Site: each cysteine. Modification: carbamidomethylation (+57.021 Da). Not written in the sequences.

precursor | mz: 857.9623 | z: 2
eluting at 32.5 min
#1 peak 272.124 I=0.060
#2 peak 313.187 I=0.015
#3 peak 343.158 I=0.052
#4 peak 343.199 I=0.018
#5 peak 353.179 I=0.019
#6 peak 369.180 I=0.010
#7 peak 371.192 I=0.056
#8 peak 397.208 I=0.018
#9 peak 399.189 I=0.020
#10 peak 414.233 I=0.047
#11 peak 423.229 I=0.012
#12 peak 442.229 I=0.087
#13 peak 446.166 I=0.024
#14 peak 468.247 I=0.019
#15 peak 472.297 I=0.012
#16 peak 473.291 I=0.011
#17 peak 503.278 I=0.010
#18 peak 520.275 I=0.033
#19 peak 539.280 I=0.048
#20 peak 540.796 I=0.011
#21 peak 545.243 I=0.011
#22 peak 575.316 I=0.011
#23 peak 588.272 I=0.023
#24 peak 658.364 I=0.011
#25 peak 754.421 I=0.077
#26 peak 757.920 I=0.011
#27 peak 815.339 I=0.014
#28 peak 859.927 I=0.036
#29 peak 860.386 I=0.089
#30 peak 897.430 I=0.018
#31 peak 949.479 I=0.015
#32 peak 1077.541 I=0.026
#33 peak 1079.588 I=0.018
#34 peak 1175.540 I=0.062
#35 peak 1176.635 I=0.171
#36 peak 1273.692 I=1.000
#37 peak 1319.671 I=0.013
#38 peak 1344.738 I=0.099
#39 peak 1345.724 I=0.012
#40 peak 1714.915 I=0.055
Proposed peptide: AEAVAPPPEVPANPSIR [very likely, 90%]
Molecular formula: C76H123N21O24
Theoretical neutral mass: 1713.9050 Da
Share of listed intensity explained: 77%
Bonds covered: 7 of 16
From protein: Uncharacterized protein (CCNA_01581, A0A0H3C8B7)
Location: 68-84
Observed mass: 1713.910 Da
Order taken from the database: A1-E2, P8-V10, P11-R17
Assigned peaks: {"1273.692": "y12", "1176.635": "y11", "1344.738": "y13", "442.229": "b5", "754.421": "y7", "272.124": "b3", "371.192": "b4", "1714.915": "precursor", "539.280": "b6", "414.233": "a5", "520.275": "internal-PPPEV", "353.179": "b4-H2O", "397.208": "internal-EVPA", "1079.588": "y10", "343.199": "a4", "757.920": "y15++"}

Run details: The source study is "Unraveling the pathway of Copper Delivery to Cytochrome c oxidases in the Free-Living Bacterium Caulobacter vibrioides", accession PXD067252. Organism of origin: Caulobacter vibrioides NA1000. Conditions of this sample: strain: NA1000; material: whole cells. Protease: trypsin. Analysis was carried out on timsTOF Pro.